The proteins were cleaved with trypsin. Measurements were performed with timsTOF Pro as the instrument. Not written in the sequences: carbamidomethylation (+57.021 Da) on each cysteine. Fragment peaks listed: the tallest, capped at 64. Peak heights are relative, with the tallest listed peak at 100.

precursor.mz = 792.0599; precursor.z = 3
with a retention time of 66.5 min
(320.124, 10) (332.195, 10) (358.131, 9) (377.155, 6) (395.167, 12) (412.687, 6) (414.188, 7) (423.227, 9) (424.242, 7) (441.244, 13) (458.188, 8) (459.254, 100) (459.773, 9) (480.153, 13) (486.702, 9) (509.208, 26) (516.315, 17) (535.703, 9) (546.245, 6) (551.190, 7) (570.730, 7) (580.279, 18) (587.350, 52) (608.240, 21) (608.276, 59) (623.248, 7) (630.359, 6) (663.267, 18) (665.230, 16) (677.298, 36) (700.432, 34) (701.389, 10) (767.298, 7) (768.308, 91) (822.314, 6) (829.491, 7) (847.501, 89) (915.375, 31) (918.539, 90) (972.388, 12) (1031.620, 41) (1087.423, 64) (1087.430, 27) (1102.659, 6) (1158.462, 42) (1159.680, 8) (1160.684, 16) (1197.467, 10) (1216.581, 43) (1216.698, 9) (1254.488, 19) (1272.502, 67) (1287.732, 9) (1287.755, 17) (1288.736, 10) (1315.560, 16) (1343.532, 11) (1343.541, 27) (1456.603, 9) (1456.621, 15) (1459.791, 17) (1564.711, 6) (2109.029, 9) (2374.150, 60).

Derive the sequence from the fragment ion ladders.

Precursor at m/z 792.0599 and 3+, hence neutral mass 2373.158 Da.

The y series goes from the C-terminus, and its starting value is water plus a proton (19.018):
y? 459.254: +440.236 = an unread stretch
y? 587.350: +128.096 = K
y? 700.432: +113.082 = L/I
y? 847.501: +147.069 = F
y? 918.539: +71.038 = A
y? 1031.620: +113.081 = L/I
y? 1102.659: +71.039 = A
y? 1159.680: +57.021 = G
y? 1216.698: +57.018 = G
y? 1287.732: +71.034 = A
y? 1459.791: +172.059 = a gap that fits D + G (order open)
y? 2109.029: +649.238 = an unread stretch
The last y ion falls 265.14 short of MH+, which corresponds to a gap that fits H + K, or H + Q (order open)

b series, read from the N-terminus, beginning at a proton (1.007):
b? 395.167: +394.160 = an unread stretch
b? 509.208: +114.041 = N
b? 608.276: +99.068 = V
b? 768.308: +160.032 = C(+57.02)
b? 915.375: +147.067 = F
b? 972.388: +57.013 = G
b? 1087.423: +115.035 = D
b? 1158.462: +71.039 = A
b? 1272.502: +114.040 = possibly N, or G + G
b? 1343.541: +71.039 = A
b? 1456.621: +113.080 = L/I

Between the cleavages of b 395.167 and y 2109.029, by the precursor mass: 129.02 = E

Sequence with mass gaps: <gap 265.14>ENVCFGDAGGALAFLK<gap 440.236>. Leu and Ile weigh the same, so both are written L.

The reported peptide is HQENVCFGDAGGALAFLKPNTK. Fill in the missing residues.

HQ accounts for the 265.14 gap (calc. 265.117).
PNTK accounts for the 440.236 gap (calc. 440.238).
Peptide mass: 2373.154 Da (calculated).

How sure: 99%
Marked peaks: y4 at 459.254 | y5 at 587.350 | y6 at 700.432 | y7 at 847.501 | y8 at 918.539 | y8^2+ at 459.773 | y9 at 1031.620 | y9^2+ at 516.315 | y10 at 1102.659 | y11 at 1159.680 | y12 at 1216.698 | y13 at 1287.732 | y15 at 1459.791 | y20 at 2109.029 | b3 at 395.167 | b4 at 509.208 | b5 at 608.276 | b6 at 768.308 | b7 at 915.375 | b7^2+ at 458.188 | b8 at 972.388 | b8^2+ at 486.702 | b9 at 1087.423 | b10 at 1158.462 | b11^2+ at 608.240 | b12 at 1272.502 | b13 at 1343.541 | b14 at 1456.621 | y4-H2O at 441.244 | y7-H2O at 829.491 | b3-H2O at 377.155 | b9-NH3^2+ at 535.703 | b10-H2O^2+ at 570.730 | b11-H2O at 1197.467 | b12-H2O at 1254.488 | b13-H2O^2+ at 663.267 | a5 at 580.279 | prec at 2374.150 | int. FGD at 320.124 | int. LAF at 332.195 | int. CFGD at 480.153 | y13 M+1 at 1288.736